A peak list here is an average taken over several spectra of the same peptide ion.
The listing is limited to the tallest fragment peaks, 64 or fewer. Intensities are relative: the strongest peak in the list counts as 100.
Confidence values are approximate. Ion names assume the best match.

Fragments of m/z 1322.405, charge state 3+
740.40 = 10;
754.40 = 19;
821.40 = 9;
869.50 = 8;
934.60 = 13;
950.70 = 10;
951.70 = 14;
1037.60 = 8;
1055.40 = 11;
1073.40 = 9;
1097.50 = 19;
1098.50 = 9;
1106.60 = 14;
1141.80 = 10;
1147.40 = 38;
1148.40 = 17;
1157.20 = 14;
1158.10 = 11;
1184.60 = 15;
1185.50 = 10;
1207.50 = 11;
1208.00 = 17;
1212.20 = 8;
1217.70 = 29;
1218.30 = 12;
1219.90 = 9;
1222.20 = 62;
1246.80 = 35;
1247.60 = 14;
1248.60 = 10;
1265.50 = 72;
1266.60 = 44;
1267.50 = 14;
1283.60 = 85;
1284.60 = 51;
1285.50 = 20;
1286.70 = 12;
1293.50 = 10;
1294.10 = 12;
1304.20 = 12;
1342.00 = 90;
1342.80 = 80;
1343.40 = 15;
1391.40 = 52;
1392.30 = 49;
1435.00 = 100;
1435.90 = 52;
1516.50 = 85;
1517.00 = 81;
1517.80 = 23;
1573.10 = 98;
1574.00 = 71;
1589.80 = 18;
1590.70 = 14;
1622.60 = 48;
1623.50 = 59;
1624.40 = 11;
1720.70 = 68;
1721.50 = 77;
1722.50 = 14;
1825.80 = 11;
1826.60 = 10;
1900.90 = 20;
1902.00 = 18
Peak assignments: y7+ at 754.40; y10+ at 1106.60; y11+ at 1219.90; y15+ at 1589.80; y22++ at 1157.20; y23++ at 1208.00; y25++ at 1293.50; y26++ at 1342.00; y27++ at 1391.40; y28++ at 1435.00; y29++ at 1516.50; y30++ at 1573.10; y31++ at 1622.60; y33++ at 1720.70; y33+++ at 1147.40; y35++ at 1825.80; y35+++ at 1217.70; y36+++ at 1246.80; b8+ at 821.40; b9+ at 934.60; b10+ at 1097.50; b11+ at 1184.60; b12+ at 1283.60; y18+ or b37-H2O++ at 1900.90; b10+ M+1 at 1098.50; b11+ M+1 at 1185.50; b12+ M+1 at 1284.60; y15+ M+1 at 1590.70
Top candidate: DLSPIPVVLYSVPGNTGLELPVDAVVTLSQHPNIIGLK (90%)
Mods: none; Formula: C182H298N44O54; Theoretical neutral mass: 3964.1925 Da; Cleavages seen: 16 of 37

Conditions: The sample was taken from Rattus norvegicus. Peptide fragmentation: CID. Low-resolution MS/MS; allow 0.5 m/z on fragment masses.